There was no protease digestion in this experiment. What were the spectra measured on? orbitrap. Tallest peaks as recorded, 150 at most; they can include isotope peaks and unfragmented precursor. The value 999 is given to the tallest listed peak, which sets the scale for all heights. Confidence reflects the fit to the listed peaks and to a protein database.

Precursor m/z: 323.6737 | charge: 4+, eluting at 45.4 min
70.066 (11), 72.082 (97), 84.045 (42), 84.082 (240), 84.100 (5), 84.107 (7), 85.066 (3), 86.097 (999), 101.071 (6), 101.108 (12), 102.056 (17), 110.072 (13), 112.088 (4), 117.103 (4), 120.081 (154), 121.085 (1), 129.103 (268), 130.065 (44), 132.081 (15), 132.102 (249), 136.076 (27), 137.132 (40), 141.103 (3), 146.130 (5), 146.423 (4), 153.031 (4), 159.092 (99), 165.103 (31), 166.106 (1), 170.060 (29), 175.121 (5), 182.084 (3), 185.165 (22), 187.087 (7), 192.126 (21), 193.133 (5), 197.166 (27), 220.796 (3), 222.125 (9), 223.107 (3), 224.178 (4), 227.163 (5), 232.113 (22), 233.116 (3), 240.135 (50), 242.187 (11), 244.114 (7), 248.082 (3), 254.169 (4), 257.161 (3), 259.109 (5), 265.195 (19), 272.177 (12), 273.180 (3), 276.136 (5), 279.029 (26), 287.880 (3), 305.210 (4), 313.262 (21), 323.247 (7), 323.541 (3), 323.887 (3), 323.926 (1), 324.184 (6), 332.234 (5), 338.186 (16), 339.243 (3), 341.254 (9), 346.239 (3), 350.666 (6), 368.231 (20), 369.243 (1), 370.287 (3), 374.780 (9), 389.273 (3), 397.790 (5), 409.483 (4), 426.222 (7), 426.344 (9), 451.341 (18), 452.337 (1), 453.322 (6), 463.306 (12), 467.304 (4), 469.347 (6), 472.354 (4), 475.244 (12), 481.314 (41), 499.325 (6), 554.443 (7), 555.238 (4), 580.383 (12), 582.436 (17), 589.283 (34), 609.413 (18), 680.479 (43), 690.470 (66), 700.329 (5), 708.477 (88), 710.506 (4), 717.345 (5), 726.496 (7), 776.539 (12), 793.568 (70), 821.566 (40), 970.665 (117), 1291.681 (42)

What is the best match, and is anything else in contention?
1) KIWFQNHRY	very strong, 98%

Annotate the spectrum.
84.045 is imm. Q-NH3, 84.082 is imm. K-NH3, 86.097 is imm. L/I, 101.071 is imm. Q, 101.108 is a1, 110.072 is imm. H, 112.088 is imm. R-NH3, 120.081 is imm. F, 121.085 is imm. F iso1, 136.076 is imm. Y, 159.092 is imm. W, 182.084 is y1, 224.178 is b2-H2O, 242.187 is b2, 276.136 is int. FQ, 338.186 is y2, 350.666 is y5-NH3²⁺, 475.244 is y3, 589.283 is y4, 700.329 is y5-NH3, 717.345 is y5

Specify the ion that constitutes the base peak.
The peak at m/z 86.097 is the ion imm. L/I, which here means the immonium ion of leucine or isoleucine.